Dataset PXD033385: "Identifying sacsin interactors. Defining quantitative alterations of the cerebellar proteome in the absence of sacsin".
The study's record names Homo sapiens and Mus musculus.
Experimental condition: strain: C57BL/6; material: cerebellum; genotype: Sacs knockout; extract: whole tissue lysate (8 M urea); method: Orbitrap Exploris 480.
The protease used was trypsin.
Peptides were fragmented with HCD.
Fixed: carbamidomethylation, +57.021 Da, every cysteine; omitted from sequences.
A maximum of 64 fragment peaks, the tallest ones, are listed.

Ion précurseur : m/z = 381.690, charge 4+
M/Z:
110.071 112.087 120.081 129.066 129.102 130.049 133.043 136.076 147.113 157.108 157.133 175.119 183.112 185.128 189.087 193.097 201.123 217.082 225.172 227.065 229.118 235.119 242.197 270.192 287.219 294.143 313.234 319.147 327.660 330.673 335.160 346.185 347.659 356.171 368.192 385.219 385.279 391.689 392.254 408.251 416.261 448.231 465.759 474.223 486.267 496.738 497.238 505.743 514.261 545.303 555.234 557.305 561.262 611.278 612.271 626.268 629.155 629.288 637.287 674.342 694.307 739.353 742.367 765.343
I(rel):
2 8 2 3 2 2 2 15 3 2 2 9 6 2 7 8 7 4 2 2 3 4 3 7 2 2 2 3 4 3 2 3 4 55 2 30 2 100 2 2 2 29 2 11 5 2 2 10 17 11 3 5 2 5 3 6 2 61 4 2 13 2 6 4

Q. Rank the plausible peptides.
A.
1. RLDEDLAGYCRR (high, 99%)

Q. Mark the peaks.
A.
- imm. R-NH3, 112.09
- internal AG, 129.07
- imm. C(cam), 133.04
- imm. Y, 136.08
- y1-H2O, 157.11
- internal LA-CO, 157.13
- y1, 175.12
- internal LA, 185.13
- internal LD-CO, 201.12
- internal LD, 229.12
- a2, 242.20
- b2, 270.19
- y4-NH3++, 319.15
- y4++, 327.66
- y5-NH3++, 347.66
- y5++, 356.17
- b3-NH3, 368.19
- b3, 385.22
- y6++, 391.69
- y7++, 448.23
- y3-NH3, 474.22
- a4, 486.27
- y8-H2O++, 496.74
- b4-NH3, 497.24
- y8++, 505.74
- b4, 514.26
- y9-H2O++, 561.26
- b5-H2O, 611.28
- b5, 629.29
- y4-NH3, 637.29
- y5-NH3, 694.31
- b6, 742.37
- y6-NH3, 765.34

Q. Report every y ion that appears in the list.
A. y1, y4, y5, y6, y7 and y8.

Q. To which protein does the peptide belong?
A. 2',3'-cyclic-nucleotide 3'-phosphodiesterase (Cnp, P16330, Mus musculus), residues 102 to 113.